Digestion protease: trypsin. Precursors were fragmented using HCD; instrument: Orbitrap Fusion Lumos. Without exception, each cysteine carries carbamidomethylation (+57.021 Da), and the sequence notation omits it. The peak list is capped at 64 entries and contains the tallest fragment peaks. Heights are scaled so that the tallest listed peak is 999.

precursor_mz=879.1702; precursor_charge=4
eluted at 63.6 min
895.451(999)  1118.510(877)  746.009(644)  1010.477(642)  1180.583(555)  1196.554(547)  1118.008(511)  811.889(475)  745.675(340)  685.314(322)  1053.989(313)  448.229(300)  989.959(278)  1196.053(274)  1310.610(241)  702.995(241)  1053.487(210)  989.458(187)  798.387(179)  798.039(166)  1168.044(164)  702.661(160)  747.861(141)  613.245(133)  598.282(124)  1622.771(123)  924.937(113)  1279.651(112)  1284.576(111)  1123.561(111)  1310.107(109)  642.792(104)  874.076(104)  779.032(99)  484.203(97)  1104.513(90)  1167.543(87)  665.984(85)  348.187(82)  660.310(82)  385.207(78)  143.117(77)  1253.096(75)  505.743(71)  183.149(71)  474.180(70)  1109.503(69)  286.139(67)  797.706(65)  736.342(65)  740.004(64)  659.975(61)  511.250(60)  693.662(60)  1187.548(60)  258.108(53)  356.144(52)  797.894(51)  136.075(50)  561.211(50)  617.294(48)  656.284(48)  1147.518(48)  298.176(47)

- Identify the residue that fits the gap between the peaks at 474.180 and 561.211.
  The observed gap, 87.031, agrees with the residue mass of serine (S), 87.032.

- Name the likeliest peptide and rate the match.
  - (ac)-MYHSLSETRHPLQPEEQEVGIDPLSSYSNK (99%)

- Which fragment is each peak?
  immonium Y: 136.075
internal EQ: 258.108
internal EVG: 286.139
internal PLS: 298.176
y3: 348.187
internal PEE: 356.144
internal VGID: 385.207
y8^2: 448.229
b3: 474.180
internal QPEE: 484.203
y9^2: 505.743
y4: 511.250
b4: 561.211
y5: 598.282
internal PEEQE: 613.245
b10^2: 642.792
b5-H2O: 656.284
b16^3: 659.975
b16^3 isotope: 660.310
y6: 685.314
b17^3: 702.661
b17^3 isotope: 702.995
b18^3: 745.675
b18^3 isotope: 746.009
b12^2: 747.861
b20^3: 797.706
b20^3 isotope: 798.039
b13^2: 811.889
y8: 895.451
b15^2: 924.937
b16^2: 989.458
b16^2 isotope: 989.959
y9: 1010.477
b17^2: 1053.487
b17^2 isotope: 1053.989
b18-NH3^2: 1109.503
b18^2: 1118.008
b18^2 isotope: 1118.510
y10: 1123.561
b9: 1147.518
b19^2: 1167.543
b19^2 isotope: 1168.044
y11: 1180.583
b20-NH3^2: 1187.548
b20^2: 1196.053
b20^2 isotope: 1196.554
y12: 1279.651
b10: 1284.576
b22^2: 1310.107
b22^2 isotope: 1310.610
b13: 1622.771